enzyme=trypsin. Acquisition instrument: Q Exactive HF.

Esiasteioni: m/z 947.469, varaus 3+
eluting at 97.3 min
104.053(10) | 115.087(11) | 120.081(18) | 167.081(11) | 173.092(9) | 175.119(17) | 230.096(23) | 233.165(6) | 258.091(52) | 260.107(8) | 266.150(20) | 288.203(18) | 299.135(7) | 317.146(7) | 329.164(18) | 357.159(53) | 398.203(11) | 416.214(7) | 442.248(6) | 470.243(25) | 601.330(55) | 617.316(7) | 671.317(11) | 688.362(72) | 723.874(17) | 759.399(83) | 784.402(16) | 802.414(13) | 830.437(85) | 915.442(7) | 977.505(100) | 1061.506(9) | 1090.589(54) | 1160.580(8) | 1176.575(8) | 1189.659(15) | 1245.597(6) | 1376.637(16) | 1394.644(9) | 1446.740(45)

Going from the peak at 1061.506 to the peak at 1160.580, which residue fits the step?
The gap amounts to 99.074; the matching residue is valine (V) at residue mass 99.068.

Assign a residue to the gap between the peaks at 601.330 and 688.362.
It works out to 87.032, which fits serine (S) (residue mass 87.032).

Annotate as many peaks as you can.
| m/z | ion |
|---|---|
| 104.05 | immonium M |
| 120.08 | immonium F |
| 173.09 | b2 |
| 175.12 | y1 |
| 230.10 | PC(+57.02)-CO internal |
| 258.09 | PC(+57.02) internal |
| 260.11 | VC(+57.02) internal |
| 288.20 | y2 |
| 299.14 | b4-H2O |
| 317.15 | b4 |
| 357.16 | PC(+57.02)V internal |
| 398.20 | b5-H2O |
| 416.21 | b5 |
| 470.24 | PC(+57.02)VL internal |
| 601.33 | y5 |
| 617.32 | PC(+57.02)VLF internal |
| 671.32 | b7-H2O |
| 688.36 | y6 |
| 723.87 | y13^2 |
| 759.40 | y7 |
| 784.40 | b8-H2O |
| 802.41 | b8 |
| 830.44 | y8 |
| 915.44 | b9-H2O |
| 977.51 | y9 |
| 1061.51 | b10 |
| 1090.59 | y10 |
| 1160.58 | b11 |
| 1189.66 | y11 |
| 1376.64 | b13-H2O |
| 1394.64 | b13 |
| 1446.74 | y13 |

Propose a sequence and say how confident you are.
TAGSVC(+57.02)LLMQVSM(+15.99)PC(+57.02)VLFAASPSELR (0.85) or TAGSVC(+57.02)LLM(+15.99)QVSMPC(+57.02)VLFAASPSELR (0.15)
Localization is not certain.